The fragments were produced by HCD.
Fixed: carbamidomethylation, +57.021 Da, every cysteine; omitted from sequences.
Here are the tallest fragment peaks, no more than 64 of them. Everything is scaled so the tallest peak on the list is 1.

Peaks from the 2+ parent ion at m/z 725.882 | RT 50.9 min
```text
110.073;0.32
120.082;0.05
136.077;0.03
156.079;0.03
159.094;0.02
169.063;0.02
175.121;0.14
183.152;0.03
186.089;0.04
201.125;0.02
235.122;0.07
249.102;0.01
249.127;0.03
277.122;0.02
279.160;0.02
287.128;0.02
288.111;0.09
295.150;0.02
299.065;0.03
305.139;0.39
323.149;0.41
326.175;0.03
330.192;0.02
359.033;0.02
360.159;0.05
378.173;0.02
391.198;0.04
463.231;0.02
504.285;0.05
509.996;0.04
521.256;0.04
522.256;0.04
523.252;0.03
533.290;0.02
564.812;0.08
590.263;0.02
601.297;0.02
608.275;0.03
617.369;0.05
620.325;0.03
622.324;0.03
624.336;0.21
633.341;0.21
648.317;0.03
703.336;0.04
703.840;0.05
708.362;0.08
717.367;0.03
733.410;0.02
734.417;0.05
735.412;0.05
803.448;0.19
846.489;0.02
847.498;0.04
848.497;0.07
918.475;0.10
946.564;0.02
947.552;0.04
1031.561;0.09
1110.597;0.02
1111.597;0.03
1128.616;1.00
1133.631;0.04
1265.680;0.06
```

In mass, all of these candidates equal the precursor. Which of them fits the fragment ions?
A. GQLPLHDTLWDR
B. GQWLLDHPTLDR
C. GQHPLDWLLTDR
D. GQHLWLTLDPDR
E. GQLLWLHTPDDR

C
Matches (b and y ions) = 4 for A, 5 for B, 15 for C, 7 for D and 4 for E.

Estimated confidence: high, 99%
Explained peaks: imm H = 110.073; imm W = 159.094; b2-NH3 = 169.063; y1 = 175.121; b2 = 186.089; int(HP) = 235.122; a3 = 295.150; b3-H2O = 305.139; b3 = 323.149; int(PLD) = 326.175; y3 = 391.198; int(HPLD) = 463.231; y4 = 504.285; b5 = 533.290; y9++ = 564.812; y5 = 617.369; a6 = 620.325; y10-H2O++ = 624.336; y10++ = 633.341; b6 = 648.317; precursor-NH3++ = 717.367; y6 = 803.448; y7 = 918.475; y8 = 1031.561; y9-H2O = 1110.597; y9-NH3 = 1111.597; y9 = 1128.616; y10 = 1265.680